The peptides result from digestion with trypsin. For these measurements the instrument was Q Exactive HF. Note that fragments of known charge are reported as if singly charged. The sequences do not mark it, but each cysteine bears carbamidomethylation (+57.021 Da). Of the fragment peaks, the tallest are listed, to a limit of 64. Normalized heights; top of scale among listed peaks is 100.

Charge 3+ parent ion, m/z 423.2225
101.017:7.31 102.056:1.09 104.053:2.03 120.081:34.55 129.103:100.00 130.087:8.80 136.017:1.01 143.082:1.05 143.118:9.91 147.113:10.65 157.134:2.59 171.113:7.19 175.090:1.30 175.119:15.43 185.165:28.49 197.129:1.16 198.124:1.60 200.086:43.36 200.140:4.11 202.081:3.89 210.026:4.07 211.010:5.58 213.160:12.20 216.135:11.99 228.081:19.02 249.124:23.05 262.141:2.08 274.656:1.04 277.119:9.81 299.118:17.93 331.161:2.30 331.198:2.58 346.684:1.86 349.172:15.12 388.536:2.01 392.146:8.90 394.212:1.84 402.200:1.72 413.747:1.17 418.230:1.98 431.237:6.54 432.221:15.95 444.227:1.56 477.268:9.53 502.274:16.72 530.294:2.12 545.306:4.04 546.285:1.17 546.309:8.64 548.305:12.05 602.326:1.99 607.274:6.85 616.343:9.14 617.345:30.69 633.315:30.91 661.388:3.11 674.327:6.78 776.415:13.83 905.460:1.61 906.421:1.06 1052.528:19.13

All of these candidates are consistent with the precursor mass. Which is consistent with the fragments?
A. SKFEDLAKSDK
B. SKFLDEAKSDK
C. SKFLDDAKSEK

SKFEDLAKSDK, candidate A. Ion matches (b and y): 14 for A, 10 for B and 4 for C.

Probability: 0.99
Marked peaks: y1-H2O (129.103) | imm F (120.081) | y9 (1052.528) | y3 (349.172) | y7 (776.415) | y5 (548.305) | b2 (216.135) | y1 (147.113) | y4 (477.268) | internal FED (392.146) | y1-NH3 (130.087) | b5 (607.274) | y6 (661.388) | y6^2 (331.198) | y3-H2O (331.161) | y5-H2O (530.294) | y2 (262.141) | y10^3 (394.212) | internal AKSD (402.200) | y8 (905.460) | b2-H2O (198.124) | y8-H2O^2 (444.227) | y3^2 (175.090) | imm E (102.056) | y5^2 (274.656)